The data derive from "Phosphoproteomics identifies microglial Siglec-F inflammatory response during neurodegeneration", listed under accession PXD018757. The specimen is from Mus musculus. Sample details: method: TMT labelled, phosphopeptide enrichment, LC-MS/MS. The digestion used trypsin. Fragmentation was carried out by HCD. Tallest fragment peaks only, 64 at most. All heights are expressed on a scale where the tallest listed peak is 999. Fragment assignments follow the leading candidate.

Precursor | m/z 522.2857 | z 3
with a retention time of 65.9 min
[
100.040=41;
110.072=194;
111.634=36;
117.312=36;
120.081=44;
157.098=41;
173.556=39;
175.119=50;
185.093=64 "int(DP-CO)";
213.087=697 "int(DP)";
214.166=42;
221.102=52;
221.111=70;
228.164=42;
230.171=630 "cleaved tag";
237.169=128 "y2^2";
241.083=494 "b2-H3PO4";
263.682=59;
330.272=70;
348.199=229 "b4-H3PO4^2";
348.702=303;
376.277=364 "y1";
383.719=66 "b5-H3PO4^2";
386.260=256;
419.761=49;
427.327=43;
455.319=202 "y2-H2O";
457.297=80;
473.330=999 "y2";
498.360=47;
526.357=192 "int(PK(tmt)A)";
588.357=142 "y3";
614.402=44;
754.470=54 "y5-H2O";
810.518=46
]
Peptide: (ac)-S(ph)EPK(tmt)AIDPK(tmt)
ID confidence: high, 99%
Other possibilities: -
Formula: C61[13C]8H116N13[15N]2O23P | Error: +2.4 ppm | Bonds covered: 3 of 8 | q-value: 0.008 | Observed mass: 1563.835 Da | Residues the ladder does not order: S1-I6